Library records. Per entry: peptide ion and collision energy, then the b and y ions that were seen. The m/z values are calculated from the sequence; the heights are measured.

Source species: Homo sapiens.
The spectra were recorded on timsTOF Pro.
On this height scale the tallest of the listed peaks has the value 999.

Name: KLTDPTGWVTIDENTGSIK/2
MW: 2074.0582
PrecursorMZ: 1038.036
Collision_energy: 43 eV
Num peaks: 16
347.229 836 y3
404.250 276 y4
458.261 801 b4
555.314 999 b5
619.341 353 y6
656.361 500 b6
748.384 646 y7
863.411 827 y8
976.495 775 y9
998.531 448 b9
1077.542 517 y10
1099.578 861 b10
1176.611 586 y11
1212.662 362 b11
1327.689 465 b12
1617.812 336 y15

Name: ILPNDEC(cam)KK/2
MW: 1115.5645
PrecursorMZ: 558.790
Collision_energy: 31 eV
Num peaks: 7
275.208 248 y2
435.238 315 y3
564.281 174 y4
679.308 669 y5
793.351 277 y6
890.404 999 y7
1003.488 197 y8

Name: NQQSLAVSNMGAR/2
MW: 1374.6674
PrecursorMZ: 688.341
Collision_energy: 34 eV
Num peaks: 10
371.167 652 b3
434.218 521 y4
571.283 478 b5
635.293 999 y6
642.321 56 b6
734.361 465 y7
805.398 447 y8
918.483 571 y9
1005.515 788 y10
1133.573 292 y11

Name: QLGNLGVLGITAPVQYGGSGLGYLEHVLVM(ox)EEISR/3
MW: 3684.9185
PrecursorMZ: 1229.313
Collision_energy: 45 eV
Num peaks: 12
413.214 480 b4
504.278 666 y4
526.298 999 b5
583.320 542 b6
682.388 519 b7
795.472 426 b8
965.578 186 b10
992.508 225 y8
1137.663 836 b12
1228.635 821 y10
1275.139 945 y23²⁺
1580.821 558 y30²⁺

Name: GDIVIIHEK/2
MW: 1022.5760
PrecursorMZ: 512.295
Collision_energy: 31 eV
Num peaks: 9
276.155 414 y2
286.140 436 b3
413.214 999 y3
498.292 347 b5
526.298 680 y4
639.382 510 y5
738.451 755 y6
748.435 421 b7
851.535 244 y7

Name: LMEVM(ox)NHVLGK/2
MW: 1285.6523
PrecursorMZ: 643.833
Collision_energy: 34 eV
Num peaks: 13
317.218 597 y3
374.174 850 b3
416.287 415 y4
473.243 564 b4
553.346 564 y5
620.278 532 b5
667.389 551 y6
814.424 636 y7
871.380 616 b7
913.492 311 y8
970.448 428 b8
1042.535 999 y9
1083.533 383 b9

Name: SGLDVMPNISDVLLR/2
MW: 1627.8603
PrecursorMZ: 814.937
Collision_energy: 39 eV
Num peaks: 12
373.172 739 b4
401.287 953 y3
472.240 236 b5
500.355 633 y4
603.281 442 b6
615.382 442 y5
702.414 778 y6
815.499 473 y7
929.541 915 y8
1026.594 999 y9
1157.635 549 y10
1256.703 397 y11

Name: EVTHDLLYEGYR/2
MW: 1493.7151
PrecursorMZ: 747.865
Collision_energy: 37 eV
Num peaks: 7
395.204 601 y3
524.246 584 y4
582.252 542 b5
687.310 999 y5
808.420 643 b7
913.478 787 y7
1028.505 500 y8

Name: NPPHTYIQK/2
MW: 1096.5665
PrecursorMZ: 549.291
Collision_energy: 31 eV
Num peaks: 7
547.262 736 b5
551.319 799 y4
710.326 442 b6
789.425 883 y6
823.410 715 b7
886.478 999 y7
951.468 662 b8

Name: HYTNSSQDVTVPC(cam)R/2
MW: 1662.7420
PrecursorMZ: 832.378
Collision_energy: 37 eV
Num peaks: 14
301.130 483 b2
402.177 398 b3
432.202 999 y3
516.220 581 b4
603.252 137 b5
632.318 372 y5
731.387 666 y6
846.414 522 y7
933.370 379 b8
1032.438 607 b9
1148.536 340 y10
1232.554 320 b11
1262.579 215 y11
1363.627 568 y12

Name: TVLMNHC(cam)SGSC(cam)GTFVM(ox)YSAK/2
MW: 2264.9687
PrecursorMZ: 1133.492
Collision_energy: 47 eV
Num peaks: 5
559.291 878 b5
615.281 999 y5
1019.487 878 y9
1552.634 101 b14
1570.633 959 y14

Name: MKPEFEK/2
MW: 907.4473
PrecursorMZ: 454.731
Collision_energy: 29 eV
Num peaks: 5
276.155 249 y2
423.224 594 y3
552.266 195 y4
649.319 999 y5
777.414 218 y6

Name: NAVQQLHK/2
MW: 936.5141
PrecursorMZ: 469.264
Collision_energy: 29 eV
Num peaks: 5
284.172 810 y2
525.314 648 y4
653.373 747 y5
654.357 846 b6
752.441 999 y6

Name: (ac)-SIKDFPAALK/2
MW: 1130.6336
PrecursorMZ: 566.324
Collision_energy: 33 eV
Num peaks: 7
331.234 512 y3
402.271 344 y4
646.392 999 y6
730.377 488 b6
801.414 360 b7
985.535 312 b9
1002.598 583 y9